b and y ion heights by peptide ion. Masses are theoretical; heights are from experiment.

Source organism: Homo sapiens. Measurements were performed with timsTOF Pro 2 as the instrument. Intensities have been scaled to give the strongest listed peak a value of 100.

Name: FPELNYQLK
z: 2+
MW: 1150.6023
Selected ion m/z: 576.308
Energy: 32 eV
m/z,I(rel),Annotation
388.26,34,y3+
487.26,75,b4+
551.32,48,y4+
601.30,57,b5+
665.36,74,y5+
764.36,36,b6+
778.45,58,y6+
892.42,27,b7+
907.49,100,y7+
1004.54,60,y8+
1005.50,21,b8+

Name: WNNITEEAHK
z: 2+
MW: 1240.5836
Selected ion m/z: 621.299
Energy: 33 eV
m/z,I(rel),Annotation
284.17,33,y2+
301.13,43,b2+
355.21,27,y3+
415.17,44,b3+
484.25,39,y4+
528.26,74,b4+
613.29,56,y5+
714.34,59,y6+
827.43,22,y7+
941.47,100,y8+
1055.51,34,y9+

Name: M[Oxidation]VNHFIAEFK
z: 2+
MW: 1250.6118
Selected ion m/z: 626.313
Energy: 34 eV
m/z,I(rel),Annotation
294.18,95,y2+
361.15,47,b3+
423.22,28,y3+
494.26,38,y4+
498.21,64,b4+
607.34,33,y5+
645.28,76,b5+
754.41,100,y6+
758.37,43,b6+
829.40,81,b7+
891.47,57,y7+
958.45,98,b8+
1005.52,25,y8+
1104.58,15,y9+
1105.51,24,b9+

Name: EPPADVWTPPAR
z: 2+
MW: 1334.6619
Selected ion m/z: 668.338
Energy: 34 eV
m/z,I(rel),Annotation
440.26,100,y4+
541.31,52,y5+
609.29,86,b6+
727.39,50,y6+
826.46,70,y7+
896.41,42,b8+
1012.52,46,y9+
1109.57,53,y10+

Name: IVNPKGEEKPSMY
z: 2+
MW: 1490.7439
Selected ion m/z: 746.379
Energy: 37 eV
m/z,I(rel),Annotation
327.20,73,b3+
400.15,37,y3+
497.21,84,y4+
609.37,60,b6+
625.30,58,y5+
738.41,71,b7+
867.46,50,b8+
940.41,100,y8+
995.55,73,b9+
1092.60,42,b10+
1165.56,81,y10+
1279.60,21,y11+

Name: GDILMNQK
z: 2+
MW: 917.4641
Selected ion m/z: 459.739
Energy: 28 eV
m/z,I(rel),Annotation
275.17,47,y2+
286.14,27,b3+
389.21,64,y3+
399.22,47,b4+
520.25,100,y4+
530.26,36,b5+
633.34,73,y5+
746.42,65,y6+